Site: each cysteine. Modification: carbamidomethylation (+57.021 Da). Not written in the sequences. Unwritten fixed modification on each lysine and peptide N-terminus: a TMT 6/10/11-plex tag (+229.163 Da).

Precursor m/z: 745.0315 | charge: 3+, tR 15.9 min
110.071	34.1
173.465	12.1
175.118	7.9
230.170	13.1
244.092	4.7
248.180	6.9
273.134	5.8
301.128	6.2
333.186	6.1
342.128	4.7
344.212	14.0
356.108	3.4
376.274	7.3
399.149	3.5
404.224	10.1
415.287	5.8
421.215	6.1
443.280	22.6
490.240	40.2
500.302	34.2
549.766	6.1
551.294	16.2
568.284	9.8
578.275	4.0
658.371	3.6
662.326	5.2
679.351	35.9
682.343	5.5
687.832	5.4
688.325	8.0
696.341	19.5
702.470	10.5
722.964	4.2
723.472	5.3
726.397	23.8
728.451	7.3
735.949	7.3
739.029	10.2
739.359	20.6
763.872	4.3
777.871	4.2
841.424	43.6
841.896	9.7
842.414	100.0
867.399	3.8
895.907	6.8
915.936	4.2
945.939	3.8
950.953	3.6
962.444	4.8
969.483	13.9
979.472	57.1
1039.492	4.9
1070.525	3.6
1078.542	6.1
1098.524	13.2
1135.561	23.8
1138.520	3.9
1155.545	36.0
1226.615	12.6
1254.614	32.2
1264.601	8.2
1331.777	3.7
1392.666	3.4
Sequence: NVGPEDQEGVHYQFAGTR, probability 0.99
Modified residues: only the fixed ones | Molecular formula: C94[13C]4H146N27[15N]O32 | Calculated monoisotopic mass: 2232.0762 Da | Mass error: -1.6 ppm | Explained intensity: 87% | Backbone bonds with an ion: 15 of 17 | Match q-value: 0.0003 | Protein match: nitric oxide dioxygenase (CTHT_0019520, G0S336) | Taxon: Chaetomium thermophilum | Observed mass: 2232.073 Da | Stretches of unproven order: P4-E5, G16-T17
Fragment assignments: 175.118 y1+, 333.186 y3+, 404.224 y4+, 551.294 y5+, 679.351 y6+, 842.414 y7+, 979.472 y8+, 490.240 y8++, 1078.542 y9+, 1135.561 y10+, 568.284 y10++, 1264.601 y11+, 1392.666 y12+, 867.399 y15++, 895.907 y16++, 344.212 b1+, 443.280 b2+, 500.302 b3+, 726.397 b5+, 841.424 b6+, 969.483 b7+, 1098.524 b8+, 1155.545 b9+, 1254.614 b10+, 696.341 b11++, 777.871 b12++, 841.896 b13++, 950.953 b15++, 662.326 y6-NH3+, 962.444 y8-NH3+, 688.325 y12-NH3++, 1138.520 b9-NH3+, 687.832 b11-NH3++, 415.287 a2+, 1070.525 a8+, 1226.615 a10+, 739.029 precursor-H2O+++, 739.359 precursor-NH3+++, 244.092 internal DQ, 273.134 internal HY-CO, 301.128 internal HY, 342.128 internal PED, 399.149 internal GPED, 110.071 Imm-H, 230.170 intact tag

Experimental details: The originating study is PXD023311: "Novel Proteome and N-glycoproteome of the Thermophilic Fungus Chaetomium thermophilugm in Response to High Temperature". Sample from Thermochaetoides thermophila. Recorded for this sample: strain: CGMCC 3.17990; material: mycelium; medium: CCM medium; time: 3 days growth; temperature: 30, 50 and 55 °C mixed in one TMT set; fraction: 18. Proteins were proteolysed with trypsin. Run on Q Exactive Plus, fragmented with HCD.